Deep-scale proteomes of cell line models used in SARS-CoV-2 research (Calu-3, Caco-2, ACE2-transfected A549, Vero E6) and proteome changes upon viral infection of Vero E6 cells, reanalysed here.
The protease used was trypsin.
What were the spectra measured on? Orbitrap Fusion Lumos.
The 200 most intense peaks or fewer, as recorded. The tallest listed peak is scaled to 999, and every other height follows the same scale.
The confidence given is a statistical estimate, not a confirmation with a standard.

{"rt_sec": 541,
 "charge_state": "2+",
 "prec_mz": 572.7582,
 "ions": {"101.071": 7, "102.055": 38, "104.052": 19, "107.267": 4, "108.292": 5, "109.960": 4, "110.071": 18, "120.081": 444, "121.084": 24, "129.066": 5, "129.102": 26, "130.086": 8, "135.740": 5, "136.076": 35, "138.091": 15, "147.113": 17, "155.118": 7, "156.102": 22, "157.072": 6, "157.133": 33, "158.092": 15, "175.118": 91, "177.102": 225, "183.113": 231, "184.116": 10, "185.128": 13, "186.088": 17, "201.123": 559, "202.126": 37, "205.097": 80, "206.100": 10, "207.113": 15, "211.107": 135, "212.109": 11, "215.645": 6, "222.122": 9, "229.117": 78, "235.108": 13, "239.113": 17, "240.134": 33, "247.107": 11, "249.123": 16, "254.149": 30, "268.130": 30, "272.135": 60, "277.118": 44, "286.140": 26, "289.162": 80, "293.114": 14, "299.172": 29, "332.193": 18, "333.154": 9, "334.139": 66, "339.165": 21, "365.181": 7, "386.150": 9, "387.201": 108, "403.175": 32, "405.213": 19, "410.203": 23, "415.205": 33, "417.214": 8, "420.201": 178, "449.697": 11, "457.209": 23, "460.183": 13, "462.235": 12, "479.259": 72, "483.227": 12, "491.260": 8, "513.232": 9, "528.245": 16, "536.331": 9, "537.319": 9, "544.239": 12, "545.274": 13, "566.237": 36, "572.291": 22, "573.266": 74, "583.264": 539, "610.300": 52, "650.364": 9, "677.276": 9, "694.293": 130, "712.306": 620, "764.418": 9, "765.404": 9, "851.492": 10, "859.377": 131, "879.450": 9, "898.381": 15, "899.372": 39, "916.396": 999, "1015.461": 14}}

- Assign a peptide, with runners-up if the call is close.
  EVGFEYMNR
Certainty: 0.99

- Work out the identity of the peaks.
  * 102.055 = a1
* 104.052 = imm(M)
* 120.081 = imm(F)
* 121.084 = imm(F) M+1
* 136.076 = imm(Y)
* 158.092 = y1-NH3
* 175.118 = y1
* 177.102 = internal GF-CO
* 201.123 = a2
* 202.126 = a2 M+1
* 205.097 = internal GF
* 206.100 = internal GF M+1
* 211.107 = b2-H2O
* 212.109 = b2-H2O M+1
* 229.117 = b2
* 249.123 = internal FE-CO
* 268.130 = b3-H2O
* 272.135 = y2-NH3
* 277.118 = internal FE
* 286.140 = b3
* 289.162 = y2
* 293.114 = internal EY
* 334.139 = internal GFE
* 403.175 = y3-NH3
* 420.201 = y3
* 449.697 = y7-H2O 2+
* 544.239 = b5-H2O
* 566.237 = y4-NH3
* 583.264 = y4
* 694.293 = y5-H2O
* 712.306 = y5
* 859.377 = y6
* 898.381 = y7-H2O
* 899.372 = y7-NH3
* 916.396 = y7
* 1015.461 = y8

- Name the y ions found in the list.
  y1, y2, y3, y4, y5, y6, y7 and y8.

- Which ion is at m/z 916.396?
  The signal at m/z 916.396 corresponds to y7, namely the last 7 residues (GFEYMNR), charge 1+.

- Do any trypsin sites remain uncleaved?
  There are none.

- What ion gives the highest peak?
  m/z 916.396, ion y7, the last 7 residues (GFEYMNR), charge 1+.